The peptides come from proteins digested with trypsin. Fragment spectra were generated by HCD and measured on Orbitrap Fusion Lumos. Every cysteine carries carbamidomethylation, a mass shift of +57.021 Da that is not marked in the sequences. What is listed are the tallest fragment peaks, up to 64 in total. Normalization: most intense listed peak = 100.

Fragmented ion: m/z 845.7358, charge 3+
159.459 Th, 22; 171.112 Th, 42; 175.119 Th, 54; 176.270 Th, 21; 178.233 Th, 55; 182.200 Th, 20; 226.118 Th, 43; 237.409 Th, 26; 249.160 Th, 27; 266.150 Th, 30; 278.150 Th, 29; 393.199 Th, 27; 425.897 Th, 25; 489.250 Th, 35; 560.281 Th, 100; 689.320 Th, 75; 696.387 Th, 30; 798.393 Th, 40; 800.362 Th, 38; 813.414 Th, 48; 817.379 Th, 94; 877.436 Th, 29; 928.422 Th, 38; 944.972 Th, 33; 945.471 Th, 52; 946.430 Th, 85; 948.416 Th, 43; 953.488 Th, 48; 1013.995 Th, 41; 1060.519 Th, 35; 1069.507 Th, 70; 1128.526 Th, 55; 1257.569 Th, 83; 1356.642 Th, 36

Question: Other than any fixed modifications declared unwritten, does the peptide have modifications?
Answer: Yes, this peptide has phosphorylation on S12.

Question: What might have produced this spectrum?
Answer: AVIQHFQEKVES[Phospho]LEQEAANER
ID confidence: 0.99

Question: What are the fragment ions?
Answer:
560.281 y5
817.379 y7
946.430 y8
1257.569 y11-H3PO4
689.320 y6
1128.526 y10-H3PO4
175.119 y1
945.471 y16-H3PO4^2 M+1
953.488 b8
171.112 b2
800.362 y7-NH3
928.422 y8-H2O
1356.642 y12-H3PO4
489.250 y4
944.972 y16-H3PO4^2
696.387 b6